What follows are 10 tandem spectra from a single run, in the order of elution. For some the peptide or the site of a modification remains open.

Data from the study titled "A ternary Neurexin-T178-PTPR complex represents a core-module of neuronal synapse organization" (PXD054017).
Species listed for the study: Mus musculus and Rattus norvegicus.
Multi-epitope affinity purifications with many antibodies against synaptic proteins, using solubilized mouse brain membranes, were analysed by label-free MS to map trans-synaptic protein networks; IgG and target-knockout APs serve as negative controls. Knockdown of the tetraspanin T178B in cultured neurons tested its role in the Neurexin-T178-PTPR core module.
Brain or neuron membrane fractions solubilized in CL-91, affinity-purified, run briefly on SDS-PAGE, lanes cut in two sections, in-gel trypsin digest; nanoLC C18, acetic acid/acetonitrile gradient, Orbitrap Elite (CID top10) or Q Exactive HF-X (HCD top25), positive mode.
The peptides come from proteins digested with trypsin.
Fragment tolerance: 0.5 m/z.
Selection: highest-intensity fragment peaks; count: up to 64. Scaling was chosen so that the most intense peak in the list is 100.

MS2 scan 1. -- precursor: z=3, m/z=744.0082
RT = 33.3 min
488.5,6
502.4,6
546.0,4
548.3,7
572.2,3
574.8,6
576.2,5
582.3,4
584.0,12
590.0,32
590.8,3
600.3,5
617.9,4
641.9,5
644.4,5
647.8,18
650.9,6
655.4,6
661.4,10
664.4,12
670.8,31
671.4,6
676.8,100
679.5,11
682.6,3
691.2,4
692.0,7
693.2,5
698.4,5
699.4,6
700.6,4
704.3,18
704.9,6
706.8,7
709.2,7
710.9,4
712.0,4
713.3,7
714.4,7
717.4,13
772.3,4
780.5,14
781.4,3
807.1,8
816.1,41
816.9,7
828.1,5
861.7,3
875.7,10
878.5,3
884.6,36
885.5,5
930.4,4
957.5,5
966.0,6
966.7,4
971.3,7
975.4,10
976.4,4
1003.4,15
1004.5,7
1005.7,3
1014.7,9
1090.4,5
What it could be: {"SDPYHATTGPLSPSKDC(cam)GS(fo)PK": "tentative", "SDPYHATTGPLS(fo)PSKDC(cam)GSPK": "doubtful", "SDPYHATTGPLSPS(fo)KDC(cam)GSPK": "doubtful"}
Localization is not certain.
Labelled peaks for the leading candidate:
m/z 576.2: y5
m/z 1003.4: y9
m/z 1090.4: y10
m/z 679.5: y13^2+
m/z 780.5: y15^2+
m/z 816.1: y16^2+
m/z 884.6: y17^2+
m/z 590.0: y17^3+
m/z 1014.7: y19^2+
m/z 676.8: y19^3+
m/z 600.3: b5
m/z 772.3: b7
m/z 930.4: b9
m/z 875.7: y17-18^2+
m/z 1004.5: y9 iso1

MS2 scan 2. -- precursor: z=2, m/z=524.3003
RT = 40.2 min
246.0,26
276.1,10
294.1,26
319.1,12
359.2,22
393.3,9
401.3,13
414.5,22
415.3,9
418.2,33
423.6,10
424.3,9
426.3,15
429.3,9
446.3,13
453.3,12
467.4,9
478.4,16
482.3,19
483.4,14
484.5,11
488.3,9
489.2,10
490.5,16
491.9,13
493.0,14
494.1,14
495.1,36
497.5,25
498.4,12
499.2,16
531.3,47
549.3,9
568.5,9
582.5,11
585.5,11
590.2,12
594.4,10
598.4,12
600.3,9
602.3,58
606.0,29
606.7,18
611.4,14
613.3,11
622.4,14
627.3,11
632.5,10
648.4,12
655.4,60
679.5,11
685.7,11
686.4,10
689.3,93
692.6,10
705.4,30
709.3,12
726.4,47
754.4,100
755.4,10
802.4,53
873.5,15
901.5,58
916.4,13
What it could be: unknown

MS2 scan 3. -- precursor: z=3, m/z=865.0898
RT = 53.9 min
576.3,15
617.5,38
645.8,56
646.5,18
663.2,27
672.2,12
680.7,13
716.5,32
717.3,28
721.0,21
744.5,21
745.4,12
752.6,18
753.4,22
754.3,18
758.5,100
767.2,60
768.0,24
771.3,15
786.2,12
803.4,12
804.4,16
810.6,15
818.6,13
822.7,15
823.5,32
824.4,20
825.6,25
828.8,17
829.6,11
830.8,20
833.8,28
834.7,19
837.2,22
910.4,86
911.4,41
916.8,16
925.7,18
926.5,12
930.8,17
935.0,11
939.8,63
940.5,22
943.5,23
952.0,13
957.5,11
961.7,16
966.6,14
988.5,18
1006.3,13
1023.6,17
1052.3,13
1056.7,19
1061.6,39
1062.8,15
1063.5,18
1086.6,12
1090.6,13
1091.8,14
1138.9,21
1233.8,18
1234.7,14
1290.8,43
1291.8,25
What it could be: {"(fo)-KGVSASSVPFTPSSPLLSC(cam)SQEGSR": "doubtful", "KGVS(fo)ASSVPFTPSSPLLSC(cam)SQEGSR": "doubtful", "KGVSAS(fo)SVPFTPSSPLLSC(cam)SQEGSR": "doubtful", "KGVSASS(fo)VPFTPSSPLLSC(cam)SQEGSR": "doubtful"}
Localization is not certain.
Labelled peaks for the leading candidate:
m/z 576.3: y5
m/z 663.2: y6
m/z 823.5: y7
m/z 910.4: y8
m/z 1023.6: y9
m/z 1233.8: y11
m/z 617.5: y11^2+
m/z 803.4: y15^2+
m/z 925.7: y17^2+
m/z 744.5: b8
m/z 988.5: b10
m/z 786.2: b16^2+
m/z 745.4: b8 iso1
m/z 824.4: y7 iso1
m/z 911.4: y8 iso1
m/z 1234.7: y11 iso1

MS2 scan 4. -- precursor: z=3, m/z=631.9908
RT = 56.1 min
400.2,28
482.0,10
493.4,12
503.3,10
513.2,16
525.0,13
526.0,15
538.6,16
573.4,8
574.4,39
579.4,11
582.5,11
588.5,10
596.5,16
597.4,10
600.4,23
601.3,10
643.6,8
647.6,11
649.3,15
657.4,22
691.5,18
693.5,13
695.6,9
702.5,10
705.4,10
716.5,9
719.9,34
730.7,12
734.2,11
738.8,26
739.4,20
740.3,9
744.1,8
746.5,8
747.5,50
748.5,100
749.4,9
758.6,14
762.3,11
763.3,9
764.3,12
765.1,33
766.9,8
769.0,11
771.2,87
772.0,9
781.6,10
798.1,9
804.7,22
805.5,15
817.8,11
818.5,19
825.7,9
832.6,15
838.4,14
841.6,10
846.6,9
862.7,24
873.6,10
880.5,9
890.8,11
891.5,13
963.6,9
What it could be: {"(fo)-THPSVVPGC(cam)IAFSLPQR": "tentative", "THPS(fo)VVPGC(cam)IAFSLPQR": "doubtful", "T(fo)HPSVVPGC(cam)IAFSLPQR": "doubtful"}
Localization is not certain.
Labelled peaks for the leading candidate:
m/z 400.2: y3
m/z 600.4: y5
m/z 747.5: y6
m/z 818.5: y7
m/z 649.3: b6
m/z 746.5: b7
m/z 574.4: b11^2+
m/z 691.5: b13^2+
m/z 601.3: y5 iso1

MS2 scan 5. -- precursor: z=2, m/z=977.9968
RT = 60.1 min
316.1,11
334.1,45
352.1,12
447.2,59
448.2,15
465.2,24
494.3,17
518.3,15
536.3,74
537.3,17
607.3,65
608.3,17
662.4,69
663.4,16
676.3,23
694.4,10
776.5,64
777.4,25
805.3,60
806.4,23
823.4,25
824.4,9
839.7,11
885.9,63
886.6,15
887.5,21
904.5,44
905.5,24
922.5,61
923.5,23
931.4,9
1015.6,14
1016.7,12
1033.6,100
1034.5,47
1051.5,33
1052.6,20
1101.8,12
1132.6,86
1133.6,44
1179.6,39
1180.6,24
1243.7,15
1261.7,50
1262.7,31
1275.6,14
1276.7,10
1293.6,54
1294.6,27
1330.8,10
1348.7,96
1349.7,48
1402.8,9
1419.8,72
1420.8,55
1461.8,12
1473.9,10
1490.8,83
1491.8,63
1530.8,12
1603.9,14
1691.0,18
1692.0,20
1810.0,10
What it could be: {"(fo)-HVSIAASEVEQNPASFLK": "fairly confident"}
Labelled peaks:
m/z 494.3: y4
m/z 662.4: y6
m/z 776.5: y7
m/z 904.5: y8
m/z 1033.6: y9
m/z 1132.6: y10
m/z 1261.7: y11
m/z 1348.7: y12
m/z 1419.8: y13
m/z 1490.8: y14
m/z 1603.9: y15
m/z 1691.0: y16
m/z 352.1: b3
m/z 465.2: b4
m/z 536.3: b5
m/z 607.3: b6
m/z 694.4: b7
m/z 823.4: b8
m/z 922.5: b9
m/z 1051.5: b10
m/z 1179.6: b11
m/z 1293.6: b12
m/z 1461.8: b14
m/z 887.5: y8-17
m/z 1015.6: y9-18
m/z 1243.7: y11-18
m/z 1330.8: y12-18
m/z 1402.8: y13-17
m/z 447.2: b4-18
m/z 518.3: b5-18
m/z 676.3: b7-18
m/z 805.3: b8-18
m/z 1275.6: b12-18
m/z 1530.8: b15-18
m/z 886.6: y8-18 or y17-18^2+
m/z 448.2: b4-18 iso1
m/z 537.3: b5 iso1
m/z 608.3: b6 iso1
m/z 663.4: y6 iso1
m/z 777.4: y7 iso1
m/z 806.4: b8-18 iso1
m/z 824.4: b8 iso1
m/z 905.5: y8 iso1
m/z 923.5: b9 iso1
m/z 1034.5: y9 iso1
m/z 1052.6: b10 iso1
m/z 1133.6: y10 iso1
m/z 1180.6: b11 iso1
m/z 1262.7: y11 iso1
m/z 1276.7: b12-18 iso1
m/z 1294.6: b12 iso1
m/z 1349.7: y12 iso1
m/z 1420.8: y13 iso1
m/z 1491.8: y14 iso1
m/z 1692.0: y16 iso1

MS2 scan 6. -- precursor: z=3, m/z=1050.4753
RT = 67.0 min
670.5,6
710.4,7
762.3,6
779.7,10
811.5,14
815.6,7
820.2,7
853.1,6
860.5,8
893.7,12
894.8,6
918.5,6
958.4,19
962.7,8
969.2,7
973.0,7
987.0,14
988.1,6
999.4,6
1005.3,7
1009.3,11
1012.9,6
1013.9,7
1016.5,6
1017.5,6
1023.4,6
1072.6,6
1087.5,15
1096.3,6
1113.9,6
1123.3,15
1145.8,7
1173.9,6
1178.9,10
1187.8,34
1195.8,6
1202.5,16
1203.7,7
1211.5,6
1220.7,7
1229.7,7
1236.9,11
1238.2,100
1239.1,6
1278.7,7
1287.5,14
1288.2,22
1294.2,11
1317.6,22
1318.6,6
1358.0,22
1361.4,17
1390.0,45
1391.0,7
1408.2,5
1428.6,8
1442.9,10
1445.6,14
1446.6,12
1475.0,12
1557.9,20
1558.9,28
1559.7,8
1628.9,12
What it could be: {"AEGLGM(ox)VTEEGSGEKVLQDDEFTC(cam)DLFR selected as M+1": "fairly confident", "AEGLGM(ox)VTEEGSGEKVLQ(deam)DDEFTC(cam)DLFR": "doubtful"}
The extra dalton could be deamidation or an isotope peak.
Labelled peaks for the leading candidate:
m/z 710.4: y5
m/z 811.5: y6
m/z 958.4: y7
m/z 1087.5: y8
m/z 1202.5: y9
m/z 1317.6: y10
m/z 1445.6: y11
m/z 1558.9: y12
m/z 893.7: y14^2+
m/z 1123.3: y19^2+
m/z 1187.8: y20^2+
m/z 1238.2: y21^2+
m/z 1287.5: y22^2+
m/z 1361.4: y23^2+
m/z 1390.0: y24^2+
m/z 1475.0: y26^2+
m/z 1358.0: b25^2+
m/z 1428.6: y11-17
m/z 1203.7: y9 iso1
m/z 1318.6: y10 iso1
m/z 1446.6: y11 iso1
m/z 1559.7: y12 iso1

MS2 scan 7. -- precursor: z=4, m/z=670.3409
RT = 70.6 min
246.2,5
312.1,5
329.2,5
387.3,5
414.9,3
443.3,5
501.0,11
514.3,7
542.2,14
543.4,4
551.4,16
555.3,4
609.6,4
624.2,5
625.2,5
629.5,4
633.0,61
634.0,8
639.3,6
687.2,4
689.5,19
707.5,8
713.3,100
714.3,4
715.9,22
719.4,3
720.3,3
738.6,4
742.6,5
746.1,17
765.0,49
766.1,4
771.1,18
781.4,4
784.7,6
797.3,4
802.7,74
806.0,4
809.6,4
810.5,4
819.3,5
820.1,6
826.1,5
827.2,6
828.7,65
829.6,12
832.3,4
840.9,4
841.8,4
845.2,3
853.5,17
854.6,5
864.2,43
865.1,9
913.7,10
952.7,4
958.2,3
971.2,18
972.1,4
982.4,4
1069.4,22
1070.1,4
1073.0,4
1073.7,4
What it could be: {"LAEEVPVDVAS(fo)YLYTGDFHQLKR": "fairly confident"}
Labelled peaks:
m/z 501.0: y8^2+
m/z 551.4: y9^2+
m/z 633.0: y10^2+
m/z 689.5: y11^2+
m/z 771.1: y12^2+
m/z 864.2: y14^2+
m/z 913.7: y15^2+
m/z 971.2: y16^2+
m/z 1069.4: y18^2+
m/z 713.3: y18^3+
m/z 746.1: y19^3+
m/z 443.3: b4
m/z 542.2: b5
m/z 639.3: b6
m/z 853.5: b8
m/z 952.7: b9
m/z 828.7: y13^2+ or y6
m/z 543.4: b5 iso1
m/z 854.6: b8 iso1

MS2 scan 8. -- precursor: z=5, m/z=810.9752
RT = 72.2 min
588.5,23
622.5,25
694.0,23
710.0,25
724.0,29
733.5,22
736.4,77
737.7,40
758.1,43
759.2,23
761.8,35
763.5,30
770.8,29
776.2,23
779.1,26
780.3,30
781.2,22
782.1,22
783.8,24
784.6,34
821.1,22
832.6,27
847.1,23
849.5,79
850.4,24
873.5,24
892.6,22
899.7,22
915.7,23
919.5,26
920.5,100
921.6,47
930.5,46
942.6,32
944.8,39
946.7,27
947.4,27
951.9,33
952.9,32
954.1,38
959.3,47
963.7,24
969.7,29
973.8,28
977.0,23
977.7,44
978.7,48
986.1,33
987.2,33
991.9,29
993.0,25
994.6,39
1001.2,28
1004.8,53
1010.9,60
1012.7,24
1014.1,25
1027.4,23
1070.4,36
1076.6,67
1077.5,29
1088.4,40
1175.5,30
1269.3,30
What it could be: {"GILGYTEDQVVSC(cam)DFNSNSHSSTFDAGAGIALNDNFVK selected as M+1": "tentative"}
Labelled peaks:
m/z 622.5: y5
m/z 736.4: y6
m/z 920.5: y8
m/z 959.3: y27^3+
m/z 1076.6: b10
m/z 849.5: y7 or b8
m/z 921.6: y8 iso1
m/z 1077.5: b10 iso1

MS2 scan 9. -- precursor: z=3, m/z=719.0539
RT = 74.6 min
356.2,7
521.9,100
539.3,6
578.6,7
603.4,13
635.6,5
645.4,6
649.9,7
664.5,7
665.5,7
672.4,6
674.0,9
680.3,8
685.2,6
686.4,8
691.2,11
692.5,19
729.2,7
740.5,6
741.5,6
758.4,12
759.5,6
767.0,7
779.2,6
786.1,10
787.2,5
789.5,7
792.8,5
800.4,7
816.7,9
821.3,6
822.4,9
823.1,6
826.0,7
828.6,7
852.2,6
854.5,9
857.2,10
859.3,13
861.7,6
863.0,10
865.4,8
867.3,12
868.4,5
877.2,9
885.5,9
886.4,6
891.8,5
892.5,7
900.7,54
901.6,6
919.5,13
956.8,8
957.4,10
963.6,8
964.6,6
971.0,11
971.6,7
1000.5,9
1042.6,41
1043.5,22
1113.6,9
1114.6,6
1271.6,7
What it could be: {"(fo)-TILSNQTVDIPENVEITLK": "leaning", "T(fo)ILSNQTVDIPENVEITLK": "doubtful"}
Localization is not certain.
Labelled peaks for the leading candidate:
m/z 603.4: y5
m/z 816.7: y7
m/z 1042.6: y9
m/z 521.9: y9^2+
m/z 857.2: y15^2+
m/z 900.7: y16^2+
m/z 957.4: y17^2+
m/z 356.2: b3
m/z 885.5: b8
m/z 1000.5: b9
m/z 1113.6: b10
m/z 539.3: b5-18
m/z 758.4: a7
m/z 886.4: b8 iso1
m/z 1043.5: y9 iso1
m/z 1114.6: b10 iso1

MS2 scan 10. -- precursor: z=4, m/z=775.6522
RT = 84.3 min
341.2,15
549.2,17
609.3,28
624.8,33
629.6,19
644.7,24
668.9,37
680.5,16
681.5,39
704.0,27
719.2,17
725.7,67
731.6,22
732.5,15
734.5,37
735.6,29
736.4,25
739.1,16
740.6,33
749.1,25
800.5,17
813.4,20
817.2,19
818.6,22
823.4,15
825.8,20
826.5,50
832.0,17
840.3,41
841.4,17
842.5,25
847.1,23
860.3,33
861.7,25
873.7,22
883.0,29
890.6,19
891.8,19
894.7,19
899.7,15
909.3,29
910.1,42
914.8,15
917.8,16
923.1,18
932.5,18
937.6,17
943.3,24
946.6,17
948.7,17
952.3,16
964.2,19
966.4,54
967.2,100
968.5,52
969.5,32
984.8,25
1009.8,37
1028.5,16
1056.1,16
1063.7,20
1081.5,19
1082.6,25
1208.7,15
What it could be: {"TVPPEPGAPVDFQLLTQQVIQC(cam)AYDIAK selected as M+1": "leaning", "TVPPEPGAPVDFQLLTQ(deam)QVIQC(cam)AYDIAK": "doubtful"}
The extra dalton could be deamidation or an isotope peak.
Labelled peaks for the leading candidate:
m/z 609.3: y5
m/z 680.5: y6
m/z 840.3: y7
m/z 968.5: y8
m/z 1081.5: y9
m/z 825.8: y14^2+
m/z 946.6: y16^2+
m/z 832.0: b16^2+
m/z 1009.8: b19^2+
m/z 841.4: y7 iso1
m/z 969.5: y8 iso1